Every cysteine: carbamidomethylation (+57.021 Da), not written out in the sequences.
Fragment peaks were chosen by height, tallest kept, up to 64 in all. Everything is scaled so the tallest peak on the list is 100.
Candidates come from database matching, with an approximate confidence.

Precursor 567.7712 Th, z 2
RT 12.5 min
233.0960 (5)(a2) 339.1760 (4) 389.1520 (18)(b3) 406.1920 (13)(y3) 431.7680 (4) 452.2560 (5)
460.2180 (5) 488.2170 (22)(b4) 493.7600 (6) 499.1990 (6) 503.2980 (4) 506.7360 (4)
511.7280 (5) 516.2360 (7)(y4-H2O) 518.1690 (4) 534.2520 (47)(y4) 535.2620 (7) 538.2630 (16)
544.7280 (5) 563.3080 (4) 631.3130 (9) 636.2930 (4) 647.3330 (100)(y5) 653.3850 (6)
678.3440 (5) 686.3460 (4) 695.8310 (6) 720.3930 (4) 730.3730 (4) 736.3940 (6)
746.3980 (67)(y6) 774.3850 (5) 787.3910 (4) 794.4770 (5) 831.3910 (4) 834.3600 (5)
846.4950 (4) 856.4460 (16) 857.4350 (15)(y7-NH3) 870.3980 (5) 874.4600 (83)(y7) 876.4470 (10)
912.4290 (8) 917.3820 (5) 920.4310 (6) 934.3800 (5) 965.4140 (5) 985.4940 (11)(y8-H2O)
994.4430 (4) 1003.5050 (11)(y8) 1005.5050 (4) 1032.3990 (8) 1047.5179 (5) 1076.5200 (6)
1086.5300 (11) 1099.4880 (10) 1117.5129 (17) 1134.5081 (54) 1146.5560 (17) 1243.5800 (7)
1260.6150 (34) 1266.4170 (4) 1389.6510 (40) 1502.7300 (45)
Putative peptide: MEQVIQACR
Confidence: high
Competing matches: none found
Modifications: only the fixed ones
Theoretical neutral mass: 1133.5321 Da
Precursor mass error: -3.8 ppm
Intensity explained: 45%
Cleavages seen: 6 of 8
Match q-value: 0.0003
Neutral mass: 1133.528 Da
Order not fixed by the main ion series: A7-R9

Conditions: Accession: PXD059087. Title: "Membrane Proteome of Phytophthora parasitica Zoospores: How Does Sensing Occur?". Taxon: Phytophthora nicotianae. The peptides come from proteins digested with trypsin. The measurements were made on timsTOF Pro.